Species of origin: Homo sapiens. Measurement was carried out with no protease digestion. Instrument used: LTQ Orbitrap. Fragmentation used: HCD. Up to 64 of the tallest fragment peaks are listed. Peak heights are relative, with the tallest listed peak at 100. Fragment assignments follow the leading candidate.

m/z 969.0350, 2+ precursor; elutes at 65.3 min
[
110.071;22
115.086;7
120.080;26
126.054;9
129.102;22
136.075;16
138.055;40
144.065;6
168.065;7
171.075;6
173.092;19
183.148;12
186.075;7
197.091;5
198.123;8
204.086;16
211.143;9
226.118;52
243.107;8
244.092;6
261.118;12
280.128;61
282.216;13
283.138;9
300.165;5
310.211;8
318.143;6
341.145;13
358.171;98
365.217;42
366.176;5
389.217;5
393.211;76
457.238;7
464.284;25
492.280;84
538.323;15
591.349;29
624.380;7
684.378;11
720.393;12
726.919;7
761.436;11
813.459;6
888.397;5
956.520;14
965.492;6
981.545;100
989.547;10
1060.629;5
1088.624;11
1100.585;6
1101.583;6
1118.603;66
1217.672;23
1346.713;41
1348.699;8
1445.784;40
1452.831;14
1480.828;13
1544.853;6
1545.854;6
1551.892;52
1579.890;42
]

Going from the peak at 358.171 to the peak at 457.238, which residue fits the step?
Measured gap 99.067 versus residue mass 99.068: a match to valine (V).

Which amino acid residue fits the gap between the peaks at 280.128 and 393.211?
gap=113.083; residue=leucine or isoleucine (L/I); residue mass=113.084

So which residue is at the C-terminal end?
G, that is, glycine.

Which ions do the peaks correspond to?
| m/z | ion |
|---|---|
| 110.071 | H immonium |
| 183.148 | int(PL-CO) |
| 198.123 | int(PQ-CO) |
| 211.143 | int(PL) |
| 226.118 | int(PQ) |
| 243.107 | y3-H2O |
| 244.092 | y3-NH3 |
| 261.118 | y3 |
| 280.128 | b3 |
| 283.138 | int(PQG) |
| 310.211 | int(PLV) |
| 341.145 | y4-NH3 |
| 358.171 | y4 |
| 365.217 | a4 |
| 366.176 | int(EVH) |
| 393.211 | b4 |
| 457.238 | y5 |
| 464.284 | a5 |
| 492.280 | b5 |
| 538.323 | int(PLVVE) |
| 591.349 | b6 |
| 624.380 | int(PARSIV) |
| 684.378 | b13++ |
| 720.393 | b7 |
| 813.459 | y8 |
| 956.520 | b9 |
| 981.545 | y10 |
| 1100.585 | y11-H2O |
| 1101.583 | y11-NH3 |
| 1118.603 | y11 |
| 1217.672 | y12 |
| 1346.713 | y13 |
| 1445.784 | y14 |
| 1452.831 | a14 |
| 1480.828 | b14 |
| 1544.853 | y15 |
| 1545.854 | y15 iso1 |
| 1551.892 | a15 |
| 1579.890 | b15 |

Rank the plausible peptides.
(-17.03)-QAPLVVEVHPARSIVPQGG
Est. probability: 99%

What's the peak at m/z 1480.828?
m/z 1480.828: b14, the first 14 residues (QAPLVVEVHPARSI), charge 1+.

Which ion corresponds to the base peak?
That's y10 at m/z 981.545, in other words the last 10 residues (PARSIVPQGG), charge 1+.

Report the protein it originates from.
Basement membrane-specific heparan sulfate proteoglycan core protein (HSPG2, P98160), residues 1674 to 1692.